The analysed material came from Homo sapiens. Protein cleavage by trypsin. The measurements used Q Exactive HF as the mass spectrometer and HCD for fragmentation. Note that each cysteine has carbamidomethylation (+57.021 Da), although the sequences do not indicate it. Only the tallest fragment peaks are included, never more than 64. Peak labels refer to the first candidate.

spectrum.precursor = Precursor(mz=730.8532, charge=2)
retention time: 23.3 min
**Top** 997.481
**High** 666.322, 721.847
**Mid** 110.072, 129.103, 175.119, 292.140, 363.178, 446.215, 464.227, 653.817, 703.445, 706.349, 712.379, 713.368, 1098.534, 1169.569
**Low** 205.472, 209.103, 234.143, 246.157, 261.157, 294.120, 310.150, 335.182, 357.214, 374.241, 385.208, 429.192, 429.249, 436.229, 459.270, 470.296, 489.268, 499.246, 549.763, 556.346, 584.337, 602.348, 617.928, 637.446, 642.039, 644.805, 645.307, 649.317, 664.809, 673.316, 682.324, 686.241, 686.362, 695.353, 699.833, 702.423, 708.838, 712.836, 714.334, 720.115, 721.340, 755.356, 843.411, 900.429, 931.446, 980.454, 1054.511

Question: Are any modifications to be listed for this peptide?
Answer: No, there is none to report.

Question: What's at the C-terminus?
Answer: Arginine, written R.

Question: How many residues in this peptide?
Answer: 16 residues.

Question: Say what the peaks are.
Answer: 110.072 = immonium H, 175.119 = y1, 209.103 = internal HA, 246.157 = y2, 292.140 = b3, 310.150 = internal HAT, 335.182 = a4, 363.178 = b4, 436.229 = a5, 446.215 = b5-H2O, 464.227 = b5, 499.246 = y11²⁺, 549.763 = y12²⁺, 644.805 = y14-H2O²⁺, 645.307 = y14-NH3²⁺, 653.817 = y14²⁺, 673.316 = y15-H2O²⁺, 682.324 = y15²⁺, 706.349 = y8, 721.847 = parent-H2O²⁺, 755.356 = b8, 843.411 = y9, 900.429 = y10, 980.454 = y11-NH3, 997.481 = y11, 1098.534 = y12, 1169.569 = y13

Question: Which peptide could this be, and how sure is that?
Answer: PGHATPGHGGATSSAR
Chance of being right: 99%
Could also be: n/a

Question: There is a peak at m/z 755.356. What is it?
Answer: The signal at m/z 755.356 is annotated b8: the first 8 residues (PGHATPGH), charge 1+.